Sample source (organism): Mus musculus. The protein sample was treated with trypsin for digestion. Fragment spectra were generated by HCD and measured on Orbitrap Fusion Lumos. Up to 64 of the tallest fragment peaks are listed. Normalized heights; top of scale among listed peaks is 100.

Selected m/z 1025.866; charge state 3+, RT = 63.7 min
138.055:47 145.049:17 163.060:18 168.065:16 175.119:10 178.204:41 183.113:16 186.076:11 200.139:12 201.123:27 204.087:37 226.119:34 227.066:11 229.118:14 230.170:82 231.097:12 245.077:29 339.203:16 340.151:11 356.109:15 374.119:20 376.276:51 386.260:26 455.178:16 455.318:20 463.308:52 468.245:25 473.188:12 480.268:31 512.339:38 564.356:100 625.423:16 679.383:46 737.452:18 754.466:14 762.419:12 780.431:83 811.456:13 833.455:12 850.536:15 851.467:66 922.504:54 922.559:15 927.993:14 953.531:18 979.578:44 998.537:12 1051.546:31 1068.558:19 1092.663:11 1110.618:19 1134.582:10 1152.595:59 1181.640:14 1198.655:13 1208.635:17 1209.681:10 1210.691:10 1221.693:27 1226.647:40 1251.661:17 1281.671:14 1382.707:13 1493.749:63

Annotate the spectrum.
a2: 201.123
internal PQ: 226.119
internal ED-H2O: 227.066
b2: 229.118
tag ion: 230.170
internal TE: 231.097
internal ED: 245.077
internal PQL: 339.203
b3-H2O: 340.151
internal EDE-H2O: 356.109
internal EDE: 374.119
y1: 376.276
b4-H2O: 455.178
internal PK[TMT6plex]: 455.318
y2: 463.308
internal PQLE: 468.245
b4: 473.188
internal GPK[TMT6plex]: 512.339
y3: 564.356
internal LGPK[TMT6plex]: 625.423
y4: 679.383
y5-H2O: 762.419
y5: 780.431
y6-H2O: 833.455
y6: 851.467
y7: 922.504
internal PK[TMT6plex]PQLE: 922.559
y8: 1051.546
y9-H2O: 1134.582
y9: 1152.595
a9: 1198.655
b9-H2O: 1208.635
b9: 1226.647
y10: 1251.661
y11: 1382.707
y12-H2O: 1493.749

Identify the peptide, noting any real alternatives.
EVEDELGPK[TMT6plex]PQLEMVTEAATDTSK[TMT6plex] (confidence 99%)

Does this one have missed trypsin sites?
No, none.

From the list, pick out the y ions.
y1, y2, y3, y4, y5, y6, y7, y8, y9, y10 and y11.

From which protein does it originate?
Lon protease homolog, mitochondrial (Lonp1, Q8CGK3), residues 234 to 257.